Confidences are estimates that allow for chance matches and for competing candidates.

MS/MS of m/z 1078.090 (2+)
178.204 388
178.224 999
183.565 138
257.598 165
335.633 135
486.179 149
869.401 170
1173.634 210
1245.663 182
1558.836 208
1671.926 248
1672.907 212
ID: GVDLVLNSLAEEK[+114.0429]LQASVR
Estimated confidence: toss-up
Other contenders: -
Precursor neutral mass: 2154.165 Da
Fragment matches:
m/z 1173.634: y9+
m/z 1558.836: y13+
m/z 1671.926: y14+

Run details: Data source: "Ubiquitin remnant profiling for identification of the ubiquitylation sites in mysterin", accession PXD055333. Organism of origin: Homo sapiens. The sample: strain: HEK293T; material: cells; genotype: mysterin RING finger mutant (H4014N) overexpression; extract: K-ε-GG ubiquitin remnant peptide enrichment. Peptides were produced with trypsin as the protease. The instrument was Orbitrap Fusion Lumos, and the fragmentation method was HCD.